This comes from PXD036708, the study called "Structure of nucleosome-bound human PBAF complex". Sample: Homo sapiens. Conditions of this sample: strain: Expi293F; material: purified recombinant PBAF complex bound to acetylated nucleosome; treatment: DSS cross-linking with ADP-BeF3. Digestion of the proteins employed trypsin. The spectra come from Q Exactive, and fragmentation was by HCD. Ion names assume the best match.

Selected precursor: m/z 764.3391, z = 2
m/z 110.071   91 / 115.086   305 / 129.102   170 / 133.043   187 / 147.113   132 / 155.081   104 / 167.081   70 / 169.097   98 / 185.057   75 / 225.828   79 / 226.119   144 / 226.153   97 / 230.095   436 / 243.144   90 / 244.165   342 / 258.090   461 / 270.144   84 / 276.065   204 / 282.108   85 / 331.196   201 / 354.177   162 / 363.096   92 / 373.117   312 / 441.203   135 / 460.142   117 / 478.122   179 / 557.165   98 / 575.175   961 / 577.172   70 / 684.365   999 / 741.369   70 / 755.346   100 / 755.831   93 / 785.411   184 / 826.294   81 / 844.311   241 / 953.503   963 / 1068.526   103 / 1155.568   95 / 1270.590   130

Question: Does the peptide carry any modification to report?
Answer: Yes. Reportable: carbamidomethylation on C2.

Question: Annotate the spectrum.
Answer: 147.113: y1, 244.165: y2, 331.196: y3, 684.365: y7, 785.411: y8, 953.503: y10, 1068.526: y11, 1155.568: y12, 1270.590: y13, 258.090: b2, 373.117: b3, 575.175: b5, 844.311: b8, 129.102: y1-H2O, 226.153: y2-H2O, 557.165: b5-H2O, 826.294: b8-H2O, 230.095: a2, 755.831: parent-NH3 2+, 155.081: int. PG, 169.097: int. PA, 226.119: int. PGA, 270.144: int. PAT, 276.065: int. C[Carbamidomethyl]D, 354.177: int. PGAQ, 363.096: int. C[Carbamidomethyl]DS, 478.122: int. C[Carbamidomethyl]DSD, 133.043: immonium C(cam)

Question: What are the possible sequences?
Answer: PC[Carbamidomethyl]DSDPATPGAQSPK (confidence 99%)

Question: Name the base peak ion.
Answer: The peak at m/z 684.365 belongs to y7, i.e. the last 7 residues (PGAQSPK), charge 1+.

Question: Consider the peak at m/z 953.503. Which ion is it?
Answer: That peak, m/z 953.503, is y10: the last 10 residues (PATPGAQSPK), charge 1+.

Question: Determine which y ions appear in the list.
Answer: y1, y2, y3, y7, y8, y10, y11, y12 and y13.